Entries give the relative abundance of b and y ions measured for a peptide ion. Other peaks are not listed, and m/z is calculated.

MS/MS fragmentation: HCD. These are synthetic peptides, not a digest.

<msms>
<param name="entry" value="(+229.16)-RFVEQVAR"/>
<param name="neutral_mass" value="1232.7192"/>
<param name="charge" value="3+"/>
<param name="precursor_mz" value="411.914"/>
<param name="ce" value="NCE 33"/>
<mz_array>175.119 193.639 246.156 267.173 345.224 381.229 445.258 473.283 494.793 530.311 602.326 701.394 761.451 848.462 889.509</mz_array>
<intensity_array>73 24 32 6 34 48 100 43 30 21 37 13 6 13 14</intensity_array>
<label>"y1" "b1++" "y2" "b2++" "y3" "b4++" "b5++" "y4" "b6++" "b7++" "y5" "y6" "b4" "y7" "b5"</label>
</msms>

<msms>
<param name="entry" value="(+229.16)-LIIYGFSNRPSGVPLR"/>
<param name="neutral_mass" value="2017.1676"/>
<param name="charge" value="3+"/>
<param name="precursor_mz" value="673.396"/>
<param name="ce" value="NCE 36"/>
<mz_array>175.119 271.176 343.254 363.219 385.256 441.269 456.338 498.291 541.346 541.807 569.422 628.378 643.852 647.379 725.430 732.486 767.933 781.926 789.507 817.467 838.468 865.993 922.535 936.576 1023.608 1137.651</mz_array>
<intensity_array>100 7 55 6 20 3 43 2 9 3 41 10 11 27 89 20 22 28 31 52 43 6 23 15 6 5</intensity_array>
<label>"y1" "y5++" "b1" "y7++" "y3" "y8++" "b2" "y9++" "y5" "y10++" "b3" "y6" "y12++" "b9++" "y7" "b4" "b12++" "y14++" "b5" "b13++" "y15++" "b14++" "b15++" "b6" "b7" "b8"</label>
</msms>

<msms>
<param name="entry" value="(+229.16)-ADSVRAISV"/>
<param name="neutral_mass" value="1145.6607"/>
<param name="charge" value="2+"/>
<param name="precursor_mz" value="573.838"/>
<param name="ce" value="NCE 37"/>
<mz_array>205.118 301.207 379.722 415.240 416.234 471.782 503.266 515.298 545.341 602.335 731.441 846.468</mz_array>
<intensity_array>67 22 89 33 100 44 44 44 11 33 100 22</intensity_array>
<label>"y2" "b1" "b5++" "b6++" "b2" "b7++" "b3" "b8++" "y5" "b4" "y7" "y8"</label>
</msms>

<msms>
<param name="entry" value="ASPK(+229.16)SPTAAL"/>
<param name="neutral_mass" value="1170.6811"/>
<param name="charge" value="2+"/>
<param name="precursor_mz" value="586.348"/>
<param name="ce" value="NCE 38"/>
<mz_array>132.102 159.076 203.139 256.129 274.176 350.713 375.224 449.763 472.277 485.282 507.313 520.801 559.309 613.387 700.419 797.472 898.520 916.567 969.557 1013.619</mz_array>
<intensity_array>47 47 60 4 8 10 8 39 40 56 24 13 8 100 87 4 22 8 15 30</intensity_array>
<label>"y1" "b2" "y2" "b3" "y3" "b5++" "y4" "b7++" "y5" "b8++" "y8++" "b9++" "y6" "b4" "b5" "b6" "b7" "y7" "b8" "y8"</label>
</msms>

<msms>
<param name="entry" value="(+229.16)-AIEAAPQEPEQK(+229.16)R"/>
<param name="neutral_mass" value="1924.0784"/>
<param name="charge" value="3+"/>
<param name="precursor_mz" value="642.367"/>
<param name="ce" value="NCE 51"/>
<mz_array>175.119 301.207 330.721 414.291 443.769 532.377 543.334 572.320 614.371 660.435 685.408 789.478 886.531 1015.573 1240.685</mz_array>
<intensity_array>28 69 3 38 6 3 100 1 67 4 28 1 10 1 2</intensity_array>
<label>"y1" "b1" "y3++" "b2" "y5++" "y2" "b3" "y7++" "b4" "y3" "b5" "y4" "y5" "y6" "y8"</label>
</msms>

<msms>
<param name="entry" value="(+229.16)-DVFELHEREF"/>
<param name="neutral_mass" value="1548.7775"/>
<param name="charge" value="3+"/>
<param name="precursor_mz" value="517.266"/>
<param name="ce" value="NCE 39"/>
<mz_array>166.086 226.119 295.129 345.197 359.169 415.711 444.266 451.230 485.763 580.273 591.334 717.331 720.377 830.416 833.461 959.458</mz_array>
<intensity_array>8 2 1 68 43 4 100 19 2 47 68 46 67 10 9 6</intensity_array>
<label>"y1" "y3++" "y2" "b1" "y5++" "y6++" "b2" "y3" "b6++" "y4" "b3" "y5" "b4" "y6" "b5" "y7"</label>
</msms>

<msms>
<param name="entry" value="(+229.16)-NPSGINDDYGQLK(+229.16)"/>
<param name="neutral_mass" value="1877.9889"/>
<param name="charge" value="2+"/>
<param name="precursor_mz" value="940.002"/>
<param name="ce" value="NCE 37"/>
<mz_array>344.213 376.276 441.266 489.360 528.298 585.319 617.418 674.440 698.403 768.399 812.446 837.503 927.473 952.530 1042.500 1067.557 1181.600 1205.564 1262.585 1294.684 1351.706 1390.644 1438.738 1503.728 1535.790</mz_array>
<intensity_array>100 63 8 31 13 22 9 24 15 2 7 45 16 23 27 9 14 5 5 4 10 9 7 2 17</intensity_array>
<label>"b1" "y1" "b2" "y2" "b3" "b4" "y3" "y4" "b5" "y12++" "b6" "y5" "b7" "y6" "b8" "y7" "y8" "b9" "b10" "y9" "y10" "b11" "y11" "b12" "y12"</label>
</msms>

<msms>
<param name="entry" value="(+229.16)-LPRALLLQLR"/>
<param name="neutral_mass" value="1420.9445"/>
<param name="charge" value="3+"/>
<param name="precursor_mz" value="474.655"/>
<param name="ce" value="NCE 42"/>
<mz_array>175.119 265.176 288.203 298.708 334.226 343.254 390.768 416.262 447.310 491.830 503.852 529.346 540.356 567.882 596.408 624.424 642.430 755.514 780.529 826.551 893.613 1006.697 1134.756</mz_array>
<intensity_array>100 2 15 42 8 92 24 27 69 1 43 52 30 30 1 8 41 16 2 23 5 3 2</intensity_array>
<label>"y1" "y4++" "y2" "b3++" "b4++" "b1" "b5++" "y3" "b6++" "y8++" "b7++" "y4" "y9++" "b8++" "b3" "b9++" "y5" "y6" "b5" "y7" "b6" "b7" "b8"</label>
</msms>